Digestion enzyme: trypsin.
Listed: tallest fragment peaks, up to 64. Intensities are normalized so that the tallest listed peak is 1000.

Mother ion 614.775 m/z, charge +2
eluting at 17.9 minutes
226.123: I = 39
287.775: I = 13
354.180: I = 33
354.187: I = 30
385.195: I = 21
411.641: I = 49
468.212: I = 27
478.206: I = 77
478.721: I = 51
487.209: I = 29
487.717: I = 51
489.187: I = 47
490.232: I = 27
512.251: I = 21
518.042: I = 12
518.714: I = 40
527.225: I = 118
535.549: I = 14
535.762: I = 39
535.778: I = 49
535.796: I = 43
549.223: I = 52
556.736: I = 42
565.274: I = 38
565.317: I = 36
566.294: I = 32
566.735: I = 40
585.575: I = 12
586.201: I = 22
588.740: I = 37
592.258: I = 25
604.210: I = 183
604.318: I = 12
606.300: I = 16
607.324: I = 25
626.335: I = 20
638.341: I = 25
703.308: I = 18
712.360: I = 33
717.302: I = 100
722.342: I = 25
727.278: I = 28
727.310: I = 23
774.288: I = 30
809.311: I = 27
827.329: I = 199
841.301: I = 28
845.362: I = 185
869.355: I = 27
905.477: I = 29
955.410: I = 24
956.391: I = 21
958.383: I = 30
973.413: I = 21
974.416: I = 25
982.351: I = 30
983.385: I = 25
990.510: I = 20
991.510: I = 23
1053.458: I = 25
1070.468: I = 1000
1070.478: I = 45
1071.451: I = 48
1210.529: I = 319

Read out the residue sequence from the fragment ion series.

Precursor neutral mass is 1227.535 Da (m/z 614.775, charge state 2+).

y-ion series, C-terminus onward, starting at 19.018 (water plus a proton):
y? 489.187: +470.169 = unidentified residues
y? 604.210: +115.023 = D
y? 717.302: +113.092 = L/I
y? 845.362: +128.060 = Q
y? 973.413: +128.051 = Q
y? 1070.468: +97.055 = P
From: last y ion; to: whole peptide (MH+); difference: 158.07 = maybe A + S, or G + T; order not shown

We read the b series from the N-terminus, starting from a proton (1.007):
b? 512.251: +511.244 = unidentified residues
b? 983.385: +471.134 = unidentified residues
Subtract the last b ion from the whole peptide (MH+, less water): 227.15 = maybe A + R, or K + V; order not shown

From b 983.385, y 489.187 and the neutral mass: 243.02 = Y(+79.97)

From these steps alone: [158.07]PQQLDY(ph)[227.15]. Each L may be isoleucine.

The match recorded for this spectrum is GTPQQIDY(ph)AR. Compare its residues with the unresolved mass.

- GT: calculated 158.069, observed 158.07
- AR: calculated 227.138, observed 227.15
The whole peptide comes to 1227.529 Da, against 1227.535 measured.

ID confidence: 99%
Annotation:
  354.180 int(PQQ)
  478.206 y7-H2O^2+
  487.209 y7^2+
  489.187 y3
  512.251 b5
  527.225 y8-NH3^2+
  586.201 y4-H2O
  604.210 y4
  607.324 b6-H2O
  717.302 y5
  722.342 b7-H2O
  827.329 y6-H2O
  845.362 y6
  955.410 y7-H2O
  956.391 y7-NH3
  973.413 y7
  974.416 y7 13C
  983.385 b8
  1053.458 y8-NH3
  1070.468 y8